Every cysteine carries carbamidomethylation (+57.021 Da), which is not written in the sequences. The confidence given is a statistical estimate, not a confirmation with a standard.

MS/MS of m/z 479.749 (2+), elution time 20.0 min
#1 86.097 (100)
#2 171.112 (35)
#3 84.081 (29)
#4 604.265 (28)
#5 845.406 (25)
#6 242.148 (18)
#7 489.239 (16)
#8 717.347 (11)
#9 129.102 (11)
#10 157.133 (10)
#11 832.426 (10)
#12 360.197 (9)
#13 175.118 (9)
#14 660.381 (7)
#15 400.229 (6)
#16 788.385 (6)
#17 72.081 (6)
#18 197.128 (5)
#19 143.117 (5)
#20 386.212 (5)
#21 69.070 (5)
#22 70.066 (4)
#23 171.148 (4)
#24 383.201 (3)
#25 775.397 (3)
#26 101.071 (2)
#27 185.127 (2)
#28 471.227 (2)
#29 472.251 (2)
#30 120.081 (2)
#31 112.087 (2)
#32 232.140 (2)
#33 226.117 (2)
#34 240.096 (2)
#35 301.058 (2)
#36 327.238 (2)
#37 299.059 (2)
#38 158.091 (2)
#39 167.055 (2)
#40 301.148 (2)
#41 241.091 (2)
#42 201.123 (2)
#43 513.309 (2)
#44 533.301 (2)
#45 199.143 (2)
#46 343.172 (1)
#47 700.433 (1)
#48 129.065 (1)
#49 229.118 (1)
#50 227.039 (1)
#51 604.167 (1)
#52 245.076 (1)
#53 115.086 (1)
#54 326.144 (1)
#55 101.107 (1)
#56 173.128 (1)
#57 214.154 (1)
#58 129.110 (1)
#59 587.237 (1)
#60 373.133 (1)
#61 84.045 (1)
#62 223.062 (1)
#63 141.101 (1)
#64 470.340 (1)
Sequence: IGAIDEQGR [0.99]
Share of listed intensity explained: 69%
Bonds covered: 8 of 8
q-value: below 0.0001
Protein match: Bifunctional Phosphomannomutase/phosphoglucomutase (manB, A0A0K2GFY5)
Protein positions: 240-248
Organism: Nitrospira moscoviensis
Observed mass: 957.483 Da
Matched peaks: y_1 = 175.118, y_2 = 232.140, y_3 = 360.197, y_4 = 489.239, y_5 = 604.265, y_6 = 717.347, y_7 = 788.385, y_8 = 845.406, b_2 = 171.112, b_3 = 242.148, y_1-NH3 = 158.091, y_3-NH3 = 343.172, y_4-H2O = 471.227, y_5-NH3 = 587.237, a_2 = 143.117, a_3 = 214.154, GA internal = 129.065, AI-CO internal = 157.133, AI internal = 185.127, ID-CO internal = 201.123, ID internal = 229.118, DE internal = 245.076, DEQ internal = 373.133, imm. E-H2O = 84.045, imm. L/I = 86.097, imm. Q = 101.071, imm. R-NH3 = 112.087

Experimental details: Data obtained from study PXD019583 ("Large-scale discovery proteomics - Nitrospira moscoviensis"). Organism of origin: Nitrospira moscoviensis. Experimental condition: run type: fraction series; strain: M-1; genome: NZ_CP011801.1; material: cells; medium: NOB mineral salts medium with nitrite; setting: membrane bioreactor, steady state; extract: soluble protein fraction, high pH reversed-phase fractionated; fraction: high pH fraction 8. The peptides come from proteins digested with trypsin. Measured on Q Exactive.